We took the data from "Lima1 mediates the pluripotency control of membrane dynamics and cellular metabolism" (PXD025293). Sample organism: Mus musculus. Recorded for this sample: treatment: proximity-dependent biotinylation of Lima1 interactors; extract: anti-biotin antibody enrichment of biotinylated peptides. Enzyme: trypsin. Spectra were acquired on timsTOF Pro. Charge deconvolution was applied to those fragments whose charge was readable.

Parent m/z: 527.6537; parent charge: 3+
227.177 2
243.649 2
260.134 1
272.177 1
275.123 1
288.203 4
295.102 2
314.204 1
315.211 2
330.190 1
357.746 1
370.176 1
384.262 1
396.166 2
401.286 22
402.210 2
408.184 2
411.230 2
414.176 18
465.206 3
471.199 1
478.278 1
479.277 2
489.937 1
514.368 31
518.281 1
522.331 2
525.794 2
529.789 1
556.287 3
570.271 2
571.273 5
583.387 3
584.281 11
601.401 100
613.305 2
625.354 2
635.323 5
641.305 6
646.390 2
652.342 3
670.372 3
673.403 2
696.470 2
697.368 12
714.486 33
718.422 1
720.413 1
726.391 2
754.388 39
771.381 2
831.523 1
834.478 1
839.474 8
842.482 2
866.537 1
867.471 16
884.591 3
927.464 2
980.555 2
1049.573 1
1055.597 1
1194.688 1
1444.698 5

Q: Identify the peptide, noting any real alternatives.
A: FEHIGIGLLSLLLR [0.99]

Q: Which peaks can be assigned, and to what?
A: 288.203 y2, 401.286 y3, 514.368 y4, 601.401 y5, 714.486 y6, 357.746 y6^2, 884.591 y8, 414.176 b3, 584.281 b5, 697.368 b6, 754.388 b7, 867.471 b8, 980.555 b9, 384.262 y3-NH3, 583.387 y5-H2O, 696.470 y6-H2O, 396.166 b3-H2O, 1049.573 b10-H2O, 556.287 a5, 726.391 a7, 839.474 a8, 227.177 internal LL, 314.204 internal LLS